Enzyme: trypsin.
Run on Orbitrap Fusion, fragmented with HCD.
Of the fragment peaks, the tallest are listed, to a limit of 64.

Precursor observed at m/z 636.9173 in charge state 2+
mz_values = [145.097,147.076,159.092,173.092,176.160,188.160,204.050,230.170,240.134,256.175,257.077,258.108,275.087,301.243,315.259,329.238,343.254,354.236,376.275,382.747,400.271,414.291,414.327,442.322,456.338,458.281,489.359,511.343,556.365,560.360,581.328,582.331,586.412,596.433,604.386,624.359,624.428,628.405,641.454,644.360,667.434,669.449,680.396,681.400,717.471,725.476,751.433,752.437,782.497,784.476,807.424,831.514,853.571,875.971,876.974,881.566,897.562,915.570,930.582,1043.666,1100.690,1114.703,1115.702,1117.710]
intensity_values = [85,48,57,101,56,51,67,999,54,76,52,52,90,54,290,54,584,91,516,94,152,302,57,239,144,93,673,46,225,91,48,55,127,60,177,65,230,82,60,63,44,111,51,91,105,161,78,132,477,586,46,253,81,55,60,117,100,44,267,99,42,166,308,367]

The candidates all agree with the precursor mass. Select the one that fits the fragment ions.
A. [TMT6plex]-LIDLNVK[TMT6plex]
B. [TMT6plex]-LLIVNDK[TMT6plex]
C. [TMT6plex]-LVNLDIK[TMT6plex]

C, which is [TMT6plex]-LVNLDIK[TMT6plex]. Count the b and y ions that match: 5 for A, 5 for B and 12 for C.

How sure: 0.99
Fragment ions:
230.170,intact tag
315.259,a1
343.254,b1
376.275,y1
414.327,a2
442.322,b2
489.359,y2
556.365,b3
604.386,y3
628.405,p-NH3^2
641.454,a4
669.449,b4
717.471,y4
784.476,b5
831.514,y5
897.562,b6
930.582,y6